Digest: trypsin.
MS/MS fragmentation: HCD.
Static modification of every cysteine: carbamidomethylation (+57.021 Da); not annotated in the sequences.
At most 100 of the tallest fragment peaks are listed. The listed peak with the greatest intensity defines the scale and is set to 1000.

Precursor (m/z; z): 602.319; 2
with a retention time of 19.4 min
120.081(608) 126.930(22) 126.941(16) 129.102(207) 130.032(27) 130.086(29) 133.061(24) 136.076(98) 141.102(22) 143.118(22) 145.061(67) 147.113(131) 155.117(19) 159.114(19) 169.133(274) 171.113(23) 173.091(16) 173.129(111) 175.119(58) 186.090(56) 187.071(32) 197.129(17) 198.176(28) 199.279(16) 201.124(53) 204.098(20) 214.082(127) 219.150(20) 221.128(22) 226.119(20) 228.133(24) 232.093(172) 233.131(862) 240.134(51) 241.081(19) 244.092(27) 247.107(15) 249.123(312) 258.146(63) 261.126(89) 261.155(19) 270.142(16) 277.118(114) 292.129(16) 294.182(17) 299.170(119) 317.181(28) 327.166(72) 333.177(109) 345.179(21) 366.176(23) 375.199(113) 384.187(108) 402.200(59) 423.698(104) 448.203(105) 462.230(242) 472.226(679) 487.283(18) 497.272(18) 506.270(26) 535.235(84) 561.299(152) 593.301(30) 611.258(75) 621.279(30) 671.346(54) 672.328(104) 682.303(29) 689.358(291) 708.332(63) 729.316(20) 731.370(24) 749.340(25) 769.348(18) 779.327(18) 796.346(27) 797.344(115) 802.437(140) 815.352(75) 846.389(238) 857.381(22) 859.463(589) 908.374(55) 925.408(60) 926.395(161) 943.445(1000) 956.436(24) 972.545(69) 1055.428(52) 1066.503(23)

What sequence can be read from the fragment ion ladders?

The neutral mass is 1202.623 Da for the 2+ precursor at m/z 602.319.

y ions read from the C-terminal end; the starting point is water plus a proton (19.018):
y1 147.113: +128.095 = K
y2 261.155: +114.042 = N
y ion 375.199: +114.044 = perhaps N, or G + G
y ion 462.230: +87.031 = S
y ion 561.299: +99.069 = V
y ion 689.358: +128.059 = Q
y ion 802.437: +113.079 = L/I
y ion 859.463: +57.026 = G
y ion 972.545: +113.082 = L/I
The last y ion falls 231.09 short of MH+, which corresponds to tentatively A + C(+57.02), order unknown

b series read N-terminus first; origin at a proton (1.007):
b2 145.061: +144.054 = tentatively G + S, order unknown
b3 232.093: +87.032 = S
b4 345.179: +113.086 = L/I
b5 402.200: +57.021 = G

Together the steps give {144.054}SLGLQVS{114.044}NK, with each open stretch written as its mass. Read L as L or I.

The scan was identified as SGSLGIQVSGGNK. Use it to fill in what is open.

- SG: calculated 144.053, observed 144.054
- GG: calculated 114.043, observed 114.044
Calculated mass 1202.626 Da; observed 1202.623 Da.

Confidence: 0.99
Peak identities:
  859.46 y9
  689.36 y7
  462.23 y5
  129.10 y1-H2O
  232.09 b3
  561.30 y6
  802.44 y8
  147.11 y1
  214.08 b3-H2O
  299.17 GIQ internal
  375.20 y4
  384.19 b5-H2O
  672.33 y7-NH3
  327.17 b4-H2O
  972.55 y10
  145.06 b2
  258.15 GSL internal
  402.20 b5
  671.35 y7-H2O
  240.13 GSL-H2O internal
  130.09 y1-NH3
  317.18 a4
  345.18 b4
  204.10 a3
  261.16 y2
  497.27 b6-H2O